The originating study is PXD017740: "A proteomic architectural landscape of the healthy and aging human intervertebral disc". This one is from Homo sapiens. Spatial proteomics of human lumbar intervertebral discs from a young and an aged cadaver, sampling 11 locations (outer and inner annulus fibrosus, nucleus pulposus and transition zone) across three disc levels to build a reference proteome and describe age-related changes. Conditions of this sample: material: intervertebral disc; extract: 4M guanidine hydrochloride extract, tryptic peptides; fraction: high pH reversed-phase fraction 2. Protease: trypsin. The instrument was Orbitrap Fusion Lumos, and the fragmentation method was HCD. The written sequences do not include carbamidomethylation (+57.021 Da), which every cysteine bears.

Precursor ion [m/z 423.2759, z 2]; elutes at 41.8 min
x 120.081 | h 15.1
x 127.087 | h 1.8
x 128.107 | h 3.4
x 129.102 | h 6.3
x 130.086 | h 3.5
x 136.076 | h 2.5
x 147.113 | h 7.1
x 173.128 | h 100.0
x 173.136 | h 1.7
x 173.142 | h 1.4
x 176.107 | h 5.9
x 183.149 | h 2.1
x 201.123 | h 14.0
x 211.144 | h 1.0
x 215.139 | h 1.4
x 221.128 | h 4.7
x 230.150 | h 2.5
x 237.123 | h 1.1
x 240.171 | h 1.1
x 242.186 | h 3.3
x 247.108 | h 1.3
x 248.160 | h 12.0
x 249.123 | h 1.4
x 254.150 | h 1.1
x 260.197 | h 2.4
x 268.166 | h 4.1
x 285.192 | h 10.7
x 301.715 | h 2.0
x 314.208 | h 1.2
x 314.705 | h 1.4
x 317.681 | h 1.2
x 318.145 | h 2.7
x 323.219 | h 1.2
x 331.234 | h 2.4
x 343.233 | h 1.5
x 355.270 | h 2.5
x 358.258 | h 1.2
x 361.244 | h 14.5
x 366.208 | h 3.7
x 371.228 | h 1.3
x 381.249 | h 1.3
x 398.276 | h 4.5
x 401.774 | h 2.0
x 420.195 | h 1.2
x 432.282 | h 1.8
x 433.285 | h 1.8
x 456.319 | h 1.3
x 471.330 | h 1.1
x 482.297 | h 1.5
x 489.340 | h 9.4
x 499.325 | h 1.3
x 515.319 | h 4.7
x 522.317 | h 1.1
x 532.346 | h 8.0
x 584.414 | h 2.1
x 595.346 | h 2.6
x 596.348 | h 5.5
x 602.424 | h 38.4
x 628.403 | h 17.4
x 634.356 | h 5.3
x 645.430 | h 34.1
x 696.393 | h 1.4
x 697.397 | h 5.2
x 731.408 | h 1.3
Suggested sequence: SILK(carb)ITK (85%); alternatively another sequence or form (15%)
Chemical formula: C38H72N10O11
Calculated mass: 844.5382 Da
Error: -1.1 ppm
Intensity explained: 61%
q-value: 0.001
Residues whose order the peaks leave open: S1-I2
Matched peaks: 129.102: y1-H2O, 130.086: y1-NH3, 147.113: y1, 173.128: a2, 201.123: b2, 215.139: internal IT, 230.150: y2-H2O, 248.160: y2, 285.192: internal LK(carb), 314.208: b3, 314.705: y5-NH3²⁺, 323.219: y5²⁺, 343.233: y3-H2O, 361.244: y3, 398.276: internal ILK(carb), 499.325: internal LK(carb)IT, 515.319: y4-NH3, 532.346: y4, 628.403: y5-NH3, 645.430: y5